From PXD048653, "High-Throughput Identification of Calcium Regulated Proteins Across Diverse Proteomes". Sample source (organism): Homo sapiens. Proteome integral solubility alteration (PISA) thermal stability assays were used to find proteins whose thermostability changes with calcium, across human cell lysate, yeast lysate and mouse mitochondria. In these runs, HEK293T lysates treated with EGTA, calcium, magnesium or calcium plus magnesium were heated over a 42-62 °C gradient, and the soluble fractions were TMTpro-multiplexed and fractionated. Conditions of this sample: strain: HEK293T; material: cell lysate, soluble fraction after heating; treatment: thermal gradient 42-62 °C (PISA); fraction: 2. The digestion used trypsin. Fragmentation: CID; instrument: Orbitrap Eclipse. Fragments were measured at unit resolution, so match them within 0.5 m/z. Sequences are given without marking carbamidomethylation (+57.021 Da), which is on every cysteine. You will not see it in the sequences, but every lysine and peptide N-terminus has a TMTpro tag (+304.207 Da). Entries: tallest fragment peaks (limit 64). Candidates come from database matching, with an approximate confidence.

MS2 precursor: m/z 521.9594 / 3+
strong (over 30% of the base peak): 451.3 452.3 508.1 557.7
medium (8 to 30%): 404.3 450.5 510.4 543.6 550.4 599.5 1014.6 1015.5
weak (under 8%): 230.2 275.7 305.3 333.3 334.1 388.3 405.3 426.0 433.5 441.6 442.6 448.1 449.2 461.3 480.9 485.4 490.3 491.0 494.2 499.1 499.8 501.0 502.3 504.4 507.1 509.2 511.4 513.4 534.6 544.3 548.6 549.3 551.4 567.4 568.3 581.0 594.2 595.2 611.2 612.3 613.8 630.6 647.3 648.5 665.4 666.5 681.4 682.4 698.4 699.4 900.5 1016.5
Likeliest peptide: VYNW(+31.99)DVK
Confidence: highly likely, 90%
PTMs: dioxidation on W4; Chemical formula: C60[13C]14H112N12[15N]4O20; Theoretical neutral mass: 1562.8590 Da; Precursor mass error: -1.7 ppm; Explained intensity: 65%; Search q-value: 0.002; Protein match: Prefoldin subunit 3 (VBP1, P61758); Measured neutral mass: 1562.856 Da
Peak labels:
y2^2 275.7
b1 404.3
b1 13C 405.3
b4^2 450.5
y1 451.3
y1 13C 452.3
y5-H2O^2 490.3
b5^2 508.1
b2-H2O 549.3
y2 550.4
y2 13C 551.4
b6^2 557.7
b2 567.4
y3 665.4
y3 13C 666.5
b3 681.4
b5 1014.6